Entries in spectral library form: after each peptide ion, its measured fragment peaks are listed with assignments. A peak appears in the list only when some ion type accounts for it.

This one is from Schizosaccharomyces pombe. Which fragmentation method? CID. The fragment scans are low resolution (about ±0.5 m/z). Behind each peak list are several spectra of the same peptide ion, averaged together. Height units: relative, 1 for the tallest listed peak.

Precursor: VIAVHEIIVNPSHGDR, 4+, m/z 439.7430
515.5(1.00) y14+++,
553.1(0.11) y15+++ or y5-H2O+,
458.8(0.05) y12+++,
185.2(0.04) a2+,
651.4(0.03) y6-NH3+,
213.1(0.03) b2+,
491.6(0.02) y13+++,
652.5(0.01) y6-NH3+ isotope
Confidence: 99%

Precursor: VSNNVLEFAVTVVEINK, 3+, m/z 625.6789
602.4(1.00) y5+,
687.1(0.50) b13++,
587.8(0.40) b11++,
503.3(0.33) y4+,
802.5(0.29) y7+,
701.4(0.27) y6+,
637.5(0.24) b12++,
808.1(0.23) b15++,
537.4(0.22) b10++,
628.5(0.21) b12-H2O++,
751.4(0.18) b14++,
603.4(0.17) y5+ isotope,
487.7(0.16) b9++,
579.0(0.14) b11-H2O++,
1073.6(0.14) b10+,
497.3(0.11) b5-NH3+,
1156.6(0.10) b11-H2O+,
756.5(0.10) b7+,
374.3(0.10) y3+,
451.5(0.10) y8++,
901.6(0.10) y8+,
702.5(0.09) y6+ isotope,
803.5(0.08) y7+ isotope,
504.4(0.08) y4+ isotope,
560.5(0.08) y10++
Confidence: 99%

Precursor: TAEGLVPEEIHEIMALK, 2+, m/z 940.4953
1309.6(1.00) y11+,
1310.6(0.39) y11+ isotope,
1408.7(0.11) y12+,
553.2(0.08) b6-H2O+,
571.3(0.07) b6+,
655.4(0.06) y11++,
454.3(0.06) b5-H2O+,
790.0(0.05) y14++,
472.3(0.03) b5+,
841.5(0.03) y7+,
704.5(0.03) y6+,
554.3(0.02) b6-H2O+ isotope,
543.3(0.02) a6+
Confidence: 99%

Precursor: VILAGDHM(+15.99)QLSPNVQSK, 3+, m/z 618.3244
821.1(1.00) y15++,
764.7(0.26) y14++,
729.1(0.26) y13++,
547.9(0.11) b10++ or y15+++,
759.4(0.10) y7+,
591.6(0.10) b11++,
672.4(0.08) y6+,
213.1(0.04) b2+,
760.5(0.04) y7+ isotope,
673.5(0.03) y6+ isotope
Confidence: 99%